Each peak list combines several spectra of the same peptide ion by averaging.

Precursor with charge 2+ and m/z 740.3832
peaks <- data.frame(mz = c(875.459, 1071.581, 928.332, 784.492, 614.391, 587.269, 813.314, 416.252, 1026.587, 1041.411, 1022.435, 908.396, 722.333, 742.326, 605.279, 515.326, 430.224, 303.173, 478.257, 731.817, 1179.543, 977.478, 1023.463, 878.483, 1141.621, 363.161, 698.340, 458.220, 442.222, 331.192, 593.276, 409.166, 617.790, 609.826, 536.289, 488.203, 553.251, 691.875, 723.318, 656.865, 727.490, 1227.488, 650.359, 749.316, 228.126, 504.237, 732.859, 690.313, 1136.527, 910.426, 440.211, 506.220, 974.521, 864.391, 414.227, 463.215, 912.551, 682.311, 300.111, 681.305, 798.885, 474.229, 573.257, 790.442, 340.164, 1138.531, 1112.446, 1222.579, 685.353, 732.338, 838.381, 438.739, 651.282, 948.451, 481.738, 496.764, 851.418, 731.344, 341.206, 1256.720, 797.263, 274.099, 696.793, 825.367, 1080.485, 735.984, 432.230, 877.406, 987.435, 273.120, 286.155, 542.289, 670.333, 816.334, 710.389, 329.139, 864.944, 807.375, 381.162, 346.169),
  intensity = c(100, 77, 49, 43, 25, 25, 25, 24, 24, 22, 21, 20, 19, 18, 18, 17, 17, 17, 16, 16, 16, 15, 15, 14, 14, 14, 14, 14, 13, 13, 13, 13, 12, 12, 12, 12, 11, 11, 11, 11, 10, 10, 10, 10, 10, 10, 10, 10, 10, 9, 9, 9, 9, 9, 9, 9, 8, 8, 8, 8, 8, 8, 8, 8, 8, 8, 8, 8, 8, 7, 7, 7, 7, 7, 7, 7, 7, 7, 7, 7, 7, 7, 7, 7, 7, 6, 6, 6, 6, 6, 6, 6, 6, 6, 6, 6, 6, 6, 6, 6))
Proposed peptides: {"SSSFPVPQYALQR": "99%"}
Modified residues: none | Intensity explained: 28% | Bond coverage: 7 of 12 | Order not fixed by the main ion series: P7-Q8, Y9-A10, Q12-R13
Identified fragments: 303.17 = y2, 416.25 = y3, 650.36 = y5, 875.46 = y7, 974.52 = y8, 1071.58 = y9, 536.29 = y9^2, 609.83 = y10^2, 409.17 = b4, 506.22 = b5, 605.28 = b6, 286.16 = y2-NH3, 488.20 = b5-H2O, 587.27 = b6-H2O, 731.34 = prec-H2O^2, 363.16 = internal QYA

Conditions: The sample comes from Zea mays. Dissociation method: CID.